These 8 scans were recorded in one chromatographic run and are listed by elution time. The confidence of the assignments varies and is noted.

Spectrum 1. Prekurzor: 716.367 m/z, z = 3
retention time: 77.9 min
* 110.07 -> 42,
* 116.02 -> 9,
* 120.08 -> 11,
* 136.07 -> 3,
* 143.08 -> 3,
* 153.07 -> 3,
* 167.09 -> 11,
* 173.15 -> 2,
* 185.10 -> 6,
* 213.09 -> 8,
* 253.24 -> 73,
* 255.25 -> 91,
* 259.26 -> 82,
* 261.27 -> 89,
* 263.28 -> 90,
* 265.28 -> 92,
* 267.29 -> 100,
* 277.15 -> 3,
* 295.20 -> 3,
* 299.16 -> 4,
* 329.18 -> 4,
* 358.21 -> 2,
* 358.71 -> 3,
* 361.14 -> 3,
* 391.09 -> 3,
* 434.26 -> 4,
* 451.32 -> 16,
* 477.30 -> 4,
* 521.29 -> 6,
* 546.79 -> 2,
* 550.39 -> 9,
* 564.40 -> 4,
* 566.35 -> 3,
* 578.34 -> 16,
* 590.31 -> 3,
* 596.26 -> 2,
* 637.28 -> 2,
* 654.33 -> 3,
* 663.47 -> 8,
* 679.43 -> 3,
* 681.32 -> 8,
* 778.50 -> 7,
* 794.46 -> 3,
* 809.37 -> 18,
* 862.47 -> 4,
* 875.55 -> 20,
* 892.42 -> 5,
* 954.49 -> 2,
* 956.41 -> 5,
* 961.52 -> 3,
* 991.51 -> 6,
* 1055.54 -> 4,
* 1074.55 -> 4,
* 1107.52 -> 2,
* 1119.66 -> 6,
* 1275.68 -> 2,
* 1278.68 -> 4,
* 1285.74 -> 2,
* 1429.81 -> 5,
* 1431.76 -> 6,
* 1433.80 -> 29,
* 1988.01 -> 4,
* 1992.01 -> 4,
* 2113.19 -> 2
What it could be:
* [TMTpro]-ESC[Carbamidomethyl]QM[Oxidation]SQTPDIVK[TMTpro] 90%
Theoretical neutral mass: 2146.0895 Da
Neutral mass: 2146.079 Da
Assigned peaks:
| m/z | ion |
|---|---|
| 434.26 | b1+ |
| 451.32 | y1+ |
| 521.29 | b2+ |
| 550.39 | y2+ |
| 663.47 | y3+ |
| 681.32 | b3+ |
| 778.50 | y4+ |
| 809.37 | b4+ |
| 875.55 | y5+ |
| 956.41 | b5+ |

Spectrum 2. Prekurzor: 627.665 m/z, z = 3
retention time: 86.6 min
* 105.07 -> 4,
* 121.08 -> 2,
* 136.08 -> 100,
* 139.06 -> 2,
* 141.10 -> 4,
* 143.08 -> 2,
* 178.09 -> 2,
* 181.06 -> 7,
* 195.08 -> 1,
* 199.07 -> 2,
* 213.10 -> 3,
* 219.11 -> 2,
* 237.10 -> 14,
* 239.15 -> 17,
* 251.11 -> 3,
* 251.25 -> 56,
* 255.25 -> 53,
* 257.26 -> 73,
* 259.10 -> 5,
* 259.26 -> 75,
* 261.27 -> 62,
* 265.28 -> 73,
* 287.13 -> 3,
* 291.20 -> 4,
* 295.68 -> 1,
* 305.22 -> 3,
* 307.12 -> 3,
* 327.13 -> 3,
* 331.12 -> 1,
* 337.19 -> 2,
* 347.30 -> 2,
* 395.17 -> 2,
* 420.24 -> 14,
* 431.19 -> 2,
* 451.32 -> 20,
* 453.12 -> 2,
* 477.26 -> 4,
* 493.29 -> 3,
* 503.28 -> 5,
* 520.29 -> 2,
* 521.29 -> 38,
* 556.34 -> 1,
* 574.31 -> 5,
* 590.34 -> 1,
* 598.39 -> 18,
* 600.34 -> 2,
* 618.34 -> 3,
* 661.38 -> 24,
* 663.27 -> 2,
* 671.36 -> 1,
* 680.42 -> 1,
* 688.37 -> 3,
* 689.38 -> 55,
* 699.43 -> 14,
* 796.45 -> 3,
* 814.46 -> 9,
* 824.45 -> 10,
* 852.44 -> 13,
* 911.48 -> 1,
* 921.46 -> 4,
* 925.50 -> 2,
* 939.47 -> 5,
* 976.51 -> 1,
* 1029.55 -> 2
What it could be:
* [TMTpro]-DTPAYSQDTFK[TMTpro] 99%
Theoretical neutral mass: 1879.9813 Da
Protein: Dolichyl-diphosphooligosaccharide--protein glycosyltransferase subunit 1 (Rpn1, G3HID0)
Position in protein: 207-217
Neutral mass: 1879.973 Da
Assigned peaks:
| m/z | ion |
|---|---|
| 136.08 | Y immonium |
| 331.12 | SQD internal |
| 420.24 | b1+ |
| 451.32 | y1+ |
| 493.29 | a2+ |
| 503.28 | b2-H2O+ |
| 521.29 | b2+ |
| 590.34 | a3+ |
| 598.39 | y2+ |
| 618.34 | b3+ |
| 661.38 | a4+ |
| 671.36 | b4-H2O+ |
| 689.38 | b4+ |
| 699.43 | y3+ |
| 796.45 | y4-H2O+ |
| 814.46 | y4+ |
| 824.45 | a5+ |
| 852.44 | b5+ |
| 921.46 | b6-H2O+ |
| 925.50 | y5-NH3+ |
| 939.47 | b6+ |
| 1029.55 | y6+ |

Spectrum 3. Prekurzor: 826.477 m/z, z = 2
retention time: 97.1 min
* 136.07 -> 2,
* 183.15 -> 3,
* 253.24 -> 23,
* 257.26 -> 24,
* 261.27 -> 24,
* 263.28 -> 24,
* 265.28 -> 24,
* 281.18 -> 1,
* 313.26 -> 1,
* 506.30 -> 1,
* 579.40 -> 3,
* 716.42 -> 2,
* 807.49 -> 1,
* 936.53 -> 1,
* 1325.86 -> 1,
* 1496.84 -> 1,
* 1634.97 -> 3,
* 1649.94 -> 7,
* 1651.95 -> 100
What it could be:
* [TMTpro]-NSPIEDLGAK[TMTpro] 60%
Neutral mass: 1650.939 Da
Assigned peaks:
| m/z | ion |
|---|---|
| 716.42 | b4+ |
| 807.49 | y5+ |
| 936.53 | y6+ |
| 1651.95 | precursor+ |

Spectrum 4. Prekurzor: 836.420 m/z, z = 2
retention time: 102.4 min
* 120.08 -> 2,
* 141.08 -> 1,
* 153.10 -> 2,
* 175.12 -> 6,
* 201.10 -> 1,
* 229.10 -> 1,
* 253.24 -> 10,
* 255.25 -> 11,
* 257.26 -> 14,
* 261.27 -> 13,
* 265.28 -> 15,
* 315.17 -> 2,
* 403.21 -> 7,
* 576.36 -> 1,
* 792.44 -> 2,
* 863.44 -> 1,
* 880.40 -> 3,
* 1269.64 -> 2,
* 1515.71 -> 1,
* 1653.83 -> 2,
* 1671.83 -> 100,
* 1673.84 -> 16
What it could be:
* [TMTpro]-GTITDASGFDPMR 90%
Theoretical neutral mass: 1670.8259 Da
Protein: Annexin (Anxa11, G3HHA9)
Position in protein: 190-202
Neutral mass: 1670.825 Da
Assigned peaks:
| m/z | ion |
|---|---|
| 120.08 | F immonium |
| 175.12 | y1+ |
| 403.21 | y3+ |
| 576.36 | b3+ |
| 792.44 | b5+ |
| 880.40 | y8+ |
| 1269.64 | b10+ |
| 1671.83 | precursor+ |

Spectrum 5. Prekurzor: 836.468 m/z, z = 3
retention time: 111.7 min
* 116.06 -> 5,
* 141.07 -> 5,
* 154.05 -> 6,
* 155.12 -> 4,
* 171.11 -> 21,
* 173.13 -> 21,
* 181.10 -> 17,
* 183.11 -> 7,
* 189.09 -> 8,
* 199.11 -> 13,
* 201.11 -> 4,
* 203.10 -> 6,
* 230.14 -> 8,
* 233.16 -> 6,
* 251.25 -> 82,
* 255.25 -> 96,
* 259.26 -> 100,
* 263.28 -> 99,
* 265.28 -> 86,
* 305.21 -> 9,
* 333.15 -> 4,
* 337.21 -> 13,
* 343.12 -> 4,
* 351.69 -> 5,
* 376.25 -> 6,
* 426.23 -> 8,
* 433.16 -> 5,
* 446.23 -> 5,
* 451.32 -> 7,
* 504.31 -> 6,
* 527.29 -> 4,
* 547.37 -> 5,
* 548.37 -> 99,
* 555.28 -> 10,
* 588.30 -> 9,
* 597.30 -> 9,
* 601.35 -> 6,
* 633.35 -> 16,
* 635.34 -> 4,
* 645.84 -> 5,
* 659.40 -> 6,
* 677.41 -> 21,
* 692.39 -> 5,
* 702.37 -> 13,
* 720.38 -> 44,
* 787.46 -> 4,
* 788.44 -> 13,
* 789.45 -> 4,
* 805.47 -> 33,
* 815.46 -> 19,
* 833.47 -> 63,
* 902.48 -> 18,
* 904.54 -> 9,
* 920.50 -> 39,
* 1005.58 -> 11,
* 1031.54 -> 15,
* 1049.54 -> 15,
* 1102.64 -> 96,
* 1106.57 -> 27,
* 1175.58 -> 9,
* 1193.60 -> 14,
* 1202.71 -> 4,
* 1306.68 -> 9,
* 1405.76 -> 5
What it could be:
* [TMTpro]-AQESISEGSLVPTVQEPK[TMTpro] 99%
Theoretical neutral mass: 2506.3776 Da
Neutral mass: 2506.382 Da
Assigned peaks:
| m/z | ion |
|---|---|
| 171.11 | PT-CO internal |
| 181.10 | PT-H2O internal |
| 199.11 | PT internal |
| 376.25 | b1+ |
| 426.23 | PTVQ internal |
| 451.32 | y1+ |
| 504.31 | b2+ |
| 548.37 | y2+ |
| 555.28 | PTVQE internal |
| 601.35 | y8++ |
| 633.35 | b3+ |
| 659.40 | y3-H2O+ |
| 677.41 | y3+ |
| 692.39 | a4+ |
| 702.37 | b4-H2O+ |
| 720.38 | b4+ |
| 787.46 | y4-H2O+ |
| 788.44 | y4-NH3+ |
| 805.47 | y4+ |
| 815.46 | b5-H2O+ |
| 833.47 | b5+ |
| 902.48 | b6-H2O+ |
| 904.54 | y5+ |
| 920.50 | b6+ |
| 1005.58 | y6+ |
| 1031.54 | b7-H2O+ |
| 1049.54 | b7+ |
| 1102.64 | y7+ |
| 1106.57 | b8+ |
| 1175.58 | b9-H2O+ |
| 1193.60 | b9+ |
| 1306.68 | b10+ |
| 1405.76 | b11+ |

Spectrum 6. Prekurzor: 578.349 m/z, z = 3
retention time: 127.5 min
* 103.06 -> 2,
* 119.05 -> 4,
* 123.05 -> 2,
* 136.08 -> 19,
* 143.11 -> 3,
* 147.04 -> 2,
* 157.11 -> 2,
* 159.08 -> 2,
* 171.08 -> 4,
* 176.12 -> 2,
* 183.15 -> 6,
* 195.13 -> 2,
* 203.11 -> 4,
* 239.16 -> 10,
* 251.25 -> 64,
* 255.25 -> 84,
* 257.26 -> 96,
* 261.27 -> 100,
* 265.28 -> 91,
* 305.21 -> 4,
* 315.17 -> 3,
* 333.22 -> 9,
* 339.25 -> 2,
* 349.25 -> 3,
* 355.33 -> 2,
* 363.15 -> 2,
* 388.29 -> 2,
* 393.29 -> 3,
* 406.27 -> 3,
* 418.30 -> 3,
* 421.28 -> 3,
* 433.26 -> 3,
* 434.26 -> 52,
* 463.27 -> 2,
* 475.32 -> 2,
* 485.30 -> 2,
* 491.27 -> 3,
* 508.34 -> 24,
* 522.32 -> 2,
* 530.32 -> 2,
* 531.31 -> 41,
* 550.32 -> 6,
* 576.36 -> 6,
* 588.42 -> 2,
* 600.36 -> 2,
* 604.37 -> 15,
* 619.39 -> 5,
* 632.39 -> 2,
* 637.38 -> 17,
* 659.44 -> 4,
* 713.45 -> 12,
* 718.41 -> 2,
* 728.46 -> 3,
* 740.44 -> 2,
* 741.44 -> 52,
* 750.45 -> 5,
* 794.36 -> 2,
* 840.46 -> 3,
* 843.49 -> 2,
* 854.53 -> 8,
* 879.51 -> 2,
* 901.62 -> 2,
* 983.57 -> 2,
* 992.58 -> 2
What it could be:
* [TMTpro]-EPPLLELEGK[TMTpro] 99%
Theoretical neutral mass: 1732.0268 Da
Protein: Adenylyl cyclase-associated protein (Cap1, G3HN88)
Position in protein: 317-326
Neutral mass: 1732.025 Da
Assigned peaks:
| m/z | ion |
|---|---|
| 305.21 | tag ion |
| 421.28 | PPLL internal |
| 434.26 | b1+ |
| 508.34 | y2+ |
| 531.31 | b2+ |
| 550.32 | PPLLE internal |
| 600.36 | a3+ |
| 637.38 | y3+ |
| 713.45 | a4+ |
| 741.44 | b4+ |
| 854.53 | b5+ |
| 879.51 | y5+ |
| 983.57 | b6+ |
| 992.58 | y6+ |

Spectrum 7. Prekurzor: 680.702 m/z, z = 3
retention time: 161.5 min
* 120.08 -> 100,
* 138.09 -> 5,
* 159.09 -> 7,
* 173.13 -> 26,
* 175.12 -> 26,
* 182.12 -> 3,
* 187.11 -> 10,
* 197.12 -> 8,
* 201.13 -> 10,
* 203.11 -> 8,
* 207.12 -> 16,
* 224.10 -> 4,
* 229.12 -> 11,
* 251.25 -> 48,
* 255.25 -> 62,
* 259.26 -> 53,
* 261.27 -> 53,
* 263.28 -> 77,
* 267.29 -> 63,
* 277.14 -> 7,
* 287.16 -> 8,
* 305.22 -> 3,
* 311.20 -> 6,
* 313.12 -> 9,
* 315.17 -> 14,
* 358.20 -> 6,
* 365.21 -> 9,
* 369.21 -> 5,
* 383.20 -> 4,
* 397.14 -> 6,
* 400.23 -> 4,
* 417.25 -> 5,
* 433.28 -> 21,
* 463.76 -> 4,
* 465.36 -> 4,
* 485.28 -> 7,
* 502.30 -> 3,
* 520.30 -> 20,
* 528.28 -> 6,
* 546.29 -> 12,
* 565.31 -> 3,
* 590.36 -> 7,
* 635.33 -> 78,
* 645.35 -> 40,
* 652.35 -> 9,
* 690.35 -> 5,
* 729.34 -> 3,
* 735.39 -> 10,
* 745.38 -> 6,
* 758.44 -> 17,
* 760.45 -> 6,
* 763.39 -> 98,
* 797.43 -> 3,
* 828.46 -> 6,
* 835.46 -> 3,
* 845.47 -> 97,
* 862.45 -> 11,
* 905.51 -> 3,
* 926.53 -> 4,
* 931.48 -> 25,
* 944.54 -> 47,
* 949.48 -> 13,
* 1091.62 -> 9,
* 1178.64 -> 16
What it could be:
* [TMTpro]-QSDQVSFVSLVEELR 99%
Theoretical neutral mass: 2039.0860 Da
Neutral mass: 2039.084 Da
Assigned peaks:
| m/z | ion |
|---|---|
| 120.08 | F immonium |
| 175.12 | y1+ |
| 187.11 | VS internal |
| 229.12 | VE internal |
| 305.22 | tag ion |
| 400.23 | y3-NH3+ |
| 417.25 | y3+ |
| 433.28 | b1+ |
| 502.30 | b2-H2O+ |
| 520.30 | b2+ |
| 528.28 | y4-H2O+ |
| 546.29 | y4+ |
| 635.33 | b3+ |
| 645.35 | y5+ |
| 745.38 | b4-H2O+ |
| 758.44 | y6+ |
| 763.39 | b4+ |
| 828.46 | y7-NH3+ |
| 845.47 | y7+ |
| 862.45 | b5+ |
| 926.53 | y8-H2O+ |
| 931.48 | b6-H2O+ |
| 944.54 | y8+ |
| 949.48 | b6+ |
| 1091.62 | y9+ |
| 1178.64 | y10+ |

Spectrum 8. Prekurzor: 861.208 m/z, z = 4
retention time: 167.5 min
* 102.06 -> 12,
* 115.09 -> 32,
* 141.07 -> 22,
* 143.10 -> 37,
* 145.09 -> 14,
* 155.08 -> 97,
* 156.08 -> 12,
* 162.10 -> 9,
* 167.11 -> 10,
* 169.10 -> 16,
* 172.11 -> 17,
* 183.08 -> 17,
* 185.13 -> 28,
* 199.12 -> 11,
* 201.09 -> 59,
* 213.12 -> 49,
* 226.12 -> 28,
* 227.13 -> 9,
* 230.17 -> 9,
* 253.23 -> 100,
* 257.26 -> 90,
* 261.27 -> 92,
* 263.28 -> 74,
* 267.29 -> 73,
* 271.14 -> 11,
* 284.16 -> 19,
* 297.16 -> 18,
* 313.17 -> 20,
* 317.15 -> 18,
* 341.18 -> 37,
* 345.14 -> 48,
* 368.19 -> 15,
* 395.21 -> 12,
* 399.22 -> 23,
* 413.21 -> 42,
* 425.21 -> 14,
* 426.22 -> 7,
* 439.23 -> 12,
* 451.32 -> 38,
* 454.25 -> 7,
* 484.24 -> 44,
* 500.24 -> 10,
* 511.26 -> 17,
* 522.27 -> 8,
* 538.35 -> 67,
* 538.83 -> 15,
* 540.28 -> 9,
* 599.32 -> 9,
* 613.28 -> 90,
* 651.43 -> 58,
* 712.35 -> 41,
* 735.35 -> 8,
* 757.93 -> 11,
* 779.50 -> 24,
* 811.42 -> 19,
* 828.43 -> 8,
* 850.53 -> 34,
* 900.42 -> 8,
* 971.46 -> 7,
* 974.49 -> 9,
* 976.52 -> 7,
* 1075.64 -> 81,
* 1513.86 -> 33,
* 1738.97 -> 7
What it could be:
* [Acetyl]-AVAEAEVVSALTADSAGTAATPGAAAAPQAQLSK[TMTpro] 90%
Theoretical neutral mass: 3440.7959 Da
Neutral mass: 3440.803 Da
Assigned peaks:
| m/z | ion |
|---|---|
| 185.13 | a2+ |
| 213.12 | b2+ |
| 226.12 | PGA internal |
| 284.16 | b3+ |
| 297.16 | APQ internal |
| 317.15 | SAGT internal |
| 345.14 | ADSA internal |
| 368.19 | AAPQ internal |
| 399.22 | AEVV internal |
| 413.21 | b4+ |
| 439.23 | PGAAAA internal |
| 451.32 | y1+ |
| 484.24 | b5+ |
| 538.35 | y2+ |
| 613.28 | b6+ |
| 651.43 | y3+ |
| 712.35 | b7+ |
| 779.50 | y4+ |
| 811.42 | b8+ |
| 850.53 | y5+ |
| 1075.64 | y7+ |
| 1513.86 | y13+ |
| 1738.97 | y16-H2O+ |

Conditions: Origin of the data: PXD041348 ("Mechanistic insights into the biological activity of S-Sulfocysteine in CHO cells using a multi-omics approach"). Taxon: Cricetulus griseus. Conditions of this sample: run type: fraction series; strain: CHO-K1 GS; material: cells; extract: tryptic peptides, high pH reversed-phase fraction; fraction: fraction 2. Digestion enzyme: trypsin. Mass spectrometer used: timsTOF Pro.